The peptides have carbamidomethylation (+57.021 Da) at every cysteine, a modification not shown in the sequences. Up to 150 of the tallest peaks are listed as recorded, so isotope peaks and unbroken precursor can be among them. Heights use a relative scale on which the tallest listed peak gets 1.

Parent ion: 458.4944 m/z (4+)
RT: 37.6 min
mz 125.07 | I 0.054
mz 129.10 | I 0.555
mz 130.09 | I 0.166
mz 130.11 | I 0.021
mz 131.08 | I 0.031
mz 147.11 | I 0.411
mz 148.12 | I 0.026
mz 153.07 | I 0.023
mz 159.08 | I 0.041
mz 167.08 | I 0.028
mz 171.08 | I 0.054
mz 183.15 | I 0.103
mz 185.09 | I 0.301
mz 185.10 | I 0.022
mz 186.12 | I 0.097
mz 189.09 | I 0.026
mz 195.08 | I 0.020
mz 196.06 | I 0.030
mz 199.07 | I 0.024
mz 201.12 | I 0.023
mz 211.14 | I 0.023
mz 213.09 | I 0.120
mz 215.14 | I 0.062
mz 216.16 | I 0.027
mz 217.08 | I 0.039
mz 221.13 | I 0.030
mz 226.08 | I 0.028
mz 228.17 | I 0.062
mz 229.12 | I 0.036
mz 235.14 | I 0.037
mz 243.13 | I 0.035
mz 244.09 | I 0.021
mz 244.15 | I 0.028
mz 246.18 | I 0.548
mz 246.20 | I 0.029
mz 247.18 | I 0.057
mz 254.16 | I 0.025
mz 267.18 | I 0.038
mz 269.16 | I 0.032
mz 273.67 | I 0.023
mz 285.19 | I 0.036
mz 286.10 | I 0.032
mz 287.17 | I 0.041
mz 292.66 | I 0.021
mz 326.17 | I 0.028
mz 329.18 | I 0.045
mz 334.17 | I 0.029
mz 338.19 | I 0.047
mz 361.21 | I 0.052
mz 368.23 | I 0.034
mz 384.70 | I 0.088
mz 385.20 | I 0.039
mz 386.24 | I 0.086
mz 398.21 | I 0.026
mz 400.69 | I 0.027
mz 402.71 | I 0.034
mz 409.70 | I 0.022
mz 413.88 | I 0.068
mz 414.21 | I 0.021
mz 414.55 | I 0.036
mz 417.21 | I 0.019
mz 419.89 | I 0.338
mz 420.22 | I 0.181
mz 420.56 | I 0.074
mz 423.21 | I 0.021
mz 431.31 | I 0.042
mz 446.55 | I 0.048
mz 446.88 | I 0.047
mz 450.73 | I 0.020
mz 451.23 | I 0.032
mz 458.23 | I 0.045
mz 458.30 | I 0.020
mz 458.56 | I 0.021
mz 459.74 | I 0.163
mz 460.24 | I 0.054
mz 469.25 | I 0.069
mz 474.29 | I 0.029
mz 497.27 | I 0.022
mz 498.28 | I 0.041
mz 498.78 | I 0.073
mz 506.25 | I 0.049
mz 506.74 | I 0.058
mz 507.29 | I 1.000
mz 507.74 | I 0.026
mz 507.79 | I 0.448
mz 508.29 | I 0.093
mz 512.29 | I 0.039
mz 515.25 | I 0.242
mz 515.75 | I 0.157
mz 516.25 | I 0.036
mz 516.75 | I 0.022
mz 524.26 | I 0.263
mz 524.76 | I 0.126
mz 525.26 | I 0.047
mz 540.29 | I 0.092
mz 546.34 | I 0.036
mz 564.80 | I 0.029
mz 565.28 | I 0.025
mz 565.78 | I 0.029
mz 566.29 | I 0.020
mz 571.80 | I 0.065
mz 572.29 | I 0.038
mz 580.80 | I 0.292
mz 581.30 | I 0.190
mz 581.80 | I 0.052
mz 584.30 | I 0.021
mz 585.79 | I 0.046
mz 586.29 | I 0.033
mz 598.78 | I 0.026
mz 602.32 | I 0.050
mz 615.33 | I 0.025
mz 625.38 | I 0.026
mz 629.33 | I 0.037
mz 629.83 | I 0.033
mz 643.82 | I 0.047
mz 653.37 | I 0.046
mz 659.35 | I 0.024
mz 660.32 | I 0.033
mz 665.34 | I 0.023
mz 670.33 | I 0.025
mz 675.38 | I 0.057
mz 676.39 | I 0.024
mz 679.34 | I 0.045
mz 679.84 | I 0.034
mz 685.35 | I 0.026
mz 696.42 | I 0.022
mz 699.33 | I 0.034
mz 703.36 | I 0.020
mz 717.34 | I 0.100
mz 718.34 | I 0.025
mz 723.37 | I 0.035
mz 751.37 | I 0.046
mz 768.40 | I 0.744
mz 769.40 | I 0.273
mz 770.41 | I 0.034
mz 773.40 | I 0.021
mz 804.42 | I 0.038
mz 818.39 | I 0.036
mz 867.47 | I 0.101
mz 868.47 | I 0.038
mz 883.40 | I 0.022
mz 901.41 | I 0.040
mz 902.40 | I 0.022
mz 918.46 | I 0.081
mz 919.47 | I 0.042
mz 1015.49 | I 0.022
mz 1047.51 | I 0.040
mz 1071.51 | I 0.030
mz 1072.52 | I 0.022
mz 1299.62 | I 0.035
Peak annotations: 147.11 [y1 +K], 246.18 [y2 +V], 361.21 [y3 +D], 474.29 [y4 +L], 507.29 [y9++], 564.80 [y10++ +D], 615.33 [y11++ +T], 723.37 [y13++ +ES], 159.08 [b2 +TG], 287.17 [b3 +K], 386.24 [b4 +V], 602.32 [b6 +ES], 703.36 [b7 +T], 818.39 [b8 +D], 409.70 [b8++], 643.82 [b12++], 679.34 [b13++ +A], 129.10 [y1-H2O], 130.09 [y1-NH3], 228.17 [y2-H2O], 498.28 [y9-H2O++], 498.78 [y9-NH3++], 269.16 [b3-H2O], 368.23 [b4-H2O], 497.27 [b5-H2O], 584.30 [b6-H2O], 292.66 [b6-H2O++], 685.35 [b7-H2O], 400.69 [b8-H2O++], 670.33 [b13-H2O++], 131.08 [a2], 285.19 [GKV internal], 469.25 [PRTN internal], 540.29 [PRTNA internal], 653.37 [PRTNAL internal], 130.11 [y1-H2O iso1], 148.12 [y1 iso1], 247.18 [y2 iso1], 507.79 [y9++ iso1], 508.29 [y9++ iso2], 679.84 [b13++ iso1]
Candidates:
#1 TGKVESTDPRTNALDVK | 99%
PTMs: none | Theoretical neutral mass: 1829.9483 Da | Precursor error: +0.1 ppm | Bond coverage: 11 of 16 | Measured neutral mass: 1829.948 Da

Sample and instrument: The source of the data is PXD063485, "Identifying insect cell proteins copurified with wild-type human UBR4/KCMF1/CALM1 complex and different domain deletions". The specimen is from Trichoplusia ni. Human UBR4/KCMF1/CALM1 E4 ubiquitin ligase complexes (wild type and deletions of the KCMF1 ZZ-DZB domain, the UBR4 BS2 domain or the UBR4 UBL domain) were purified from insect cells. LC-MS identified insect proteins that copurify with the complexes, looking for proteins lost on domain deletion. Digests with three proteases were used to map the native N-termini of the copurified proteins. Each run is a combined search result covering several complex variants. Sample details: strain: High Five cells; material: purified recombinant human UBR4/KCMF1/CALM1 complex with copurified insect proteins; extract: HisTrap affinity and size-exclusion purification. Enzyme used for proteolysis: trypsin. Instrument: Orbitrap Exploris 480; fragmentation: HCD.